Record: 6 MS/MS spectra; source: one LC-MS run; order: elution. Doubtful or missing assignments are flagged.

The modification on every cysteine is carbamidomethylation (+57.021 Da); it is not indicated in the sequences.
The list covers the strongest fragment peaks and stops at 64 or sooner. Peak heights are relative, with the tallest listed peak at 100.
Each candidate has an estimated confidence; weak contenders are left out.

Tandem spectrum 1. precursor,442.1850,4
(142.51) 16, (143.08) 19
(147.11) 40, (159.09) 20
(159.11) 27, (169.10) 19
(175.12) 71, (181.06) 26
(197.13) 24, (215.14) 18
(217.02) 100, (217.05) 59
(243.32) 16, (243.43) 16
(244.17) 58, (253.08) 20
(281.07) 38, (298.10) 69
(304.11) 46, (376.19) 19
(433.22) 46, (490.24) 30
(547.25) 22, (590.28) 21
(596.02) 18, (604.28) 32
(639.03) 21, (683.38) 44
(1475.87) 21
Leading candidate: CHPWGSQEDQCHPK (60%); else none of these (40%)
Observed mass: 1764.711 Da
Matched peaks:
147.11 y1
159.09 W immonium
244.17 y2
298.10 b2

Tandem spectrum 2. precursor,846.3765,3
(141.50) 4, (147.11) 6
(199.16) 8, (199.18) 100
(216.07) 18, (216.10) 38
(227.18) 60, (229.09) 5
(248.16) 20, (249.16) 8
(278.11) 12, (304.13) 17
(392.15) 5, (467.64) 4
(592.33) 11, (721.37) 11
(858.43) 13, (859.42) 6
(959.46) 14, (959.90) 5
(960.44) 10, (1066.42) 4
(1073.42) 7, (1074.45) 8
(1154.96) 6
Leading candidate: unidentified
Observed mass: 2536.108 Da

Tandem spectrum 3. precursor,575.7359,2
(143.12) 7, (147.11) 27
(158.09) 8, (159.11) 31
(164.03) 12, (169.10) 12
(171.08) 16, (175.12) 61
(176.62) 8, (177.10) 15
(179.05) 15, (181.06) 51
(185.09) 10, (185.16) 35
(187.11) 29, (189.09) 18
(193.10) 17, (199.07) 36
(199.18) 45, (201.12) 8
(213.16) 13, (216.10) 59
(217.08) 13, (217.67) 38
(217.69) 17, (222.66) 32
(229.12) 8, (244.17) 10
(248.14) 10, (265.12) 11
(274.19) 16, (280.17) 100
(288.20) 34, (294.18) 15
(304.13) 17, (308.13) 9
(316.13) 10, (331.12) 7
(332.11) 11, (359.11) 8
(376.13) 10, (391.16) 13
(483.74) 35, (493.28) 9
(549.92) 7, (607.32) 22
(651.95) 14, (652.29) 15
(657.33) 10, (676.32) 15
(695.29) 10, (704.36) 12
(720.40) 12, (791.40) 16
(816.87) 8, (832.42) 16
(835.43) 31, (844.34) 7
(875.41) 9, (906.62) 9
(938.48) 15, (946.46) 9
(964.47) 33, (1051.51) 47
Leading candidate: unknown
Observed mass: 1149.457 Da
Some peaks fit a peptide that may have been co-isolated: VSEDLNQAFK (2+, m/z 575.79): y1 147.11, b2 187.11, y2 294.18, y4 493.28, y5 607.32, y6 720.40, y7 835.43, y8 964.47, y9 1051.51

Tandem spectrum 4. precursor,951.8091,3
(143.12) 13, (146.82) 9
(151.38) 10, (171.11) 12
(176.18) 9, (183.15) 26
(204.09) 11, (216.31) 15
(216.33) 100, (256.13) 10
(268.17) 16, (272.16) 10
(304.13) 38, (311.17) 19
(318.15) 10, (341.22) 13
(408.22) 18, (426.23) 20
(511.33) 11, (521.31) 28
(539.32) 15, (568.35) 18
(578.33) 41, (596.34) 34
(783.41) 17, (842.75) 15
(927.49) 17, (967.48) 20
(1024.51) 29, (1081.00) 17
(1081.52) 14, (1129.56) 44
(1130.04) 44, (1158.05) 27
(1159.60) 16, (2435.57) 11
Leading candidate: no peptide assigned
Observed mass: 2852.405 Da

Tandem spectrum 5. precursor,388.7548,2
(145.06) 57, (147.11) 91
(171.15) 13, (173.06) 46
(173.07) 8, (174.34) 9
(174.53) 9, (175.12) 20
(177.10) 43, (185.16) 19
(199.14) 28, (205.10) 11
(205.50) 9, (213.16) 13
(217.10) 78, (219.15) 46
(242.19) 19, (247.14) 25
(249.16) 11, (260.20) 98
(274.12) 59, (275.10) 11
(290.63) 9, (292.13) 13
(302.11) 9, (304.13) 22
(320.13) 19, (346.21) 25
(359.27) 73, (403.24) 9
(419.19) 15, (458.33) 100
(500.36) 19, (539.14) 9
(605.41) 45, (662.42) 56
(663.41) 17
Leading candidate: no confident match
Observed mass: 775.495 Da

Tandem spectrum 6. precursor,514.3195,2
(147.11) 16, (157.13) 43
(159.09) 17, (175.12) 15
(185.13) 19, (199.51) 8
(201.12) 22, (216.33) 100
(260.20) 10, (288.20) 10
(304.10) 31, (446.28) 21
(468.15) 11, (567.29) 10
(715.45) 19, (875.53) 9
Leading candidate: ALQGLVWLK (90%)
Formula: C50H82N12O11 | Error: +1.8 ppm | Source protein: RUN and FYVE domain containing 2 (RUFY2, A0ABI0NMX8) | Observed mass: 1026.624 Da | Stretches of unproven order: A1-L2, G4-V6
Matched peaks:
147.11 y1
157.13 a2
159.09 W immonium
185.13 b2
260.20 y2
446.28 y3
715.45 y6

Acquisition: Sample source (organism): Bos taurus. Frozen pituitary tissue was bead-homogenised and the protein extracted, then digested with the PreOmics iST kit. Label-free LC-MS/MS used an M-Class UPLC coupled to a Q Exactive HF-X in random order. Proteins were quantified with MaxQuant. Experimental condition: material: anterior pituitary; treatment: high plane of nutrition; time: 21 weeks of age. Cleaved with trypsin. The method of fragmentation was HCD.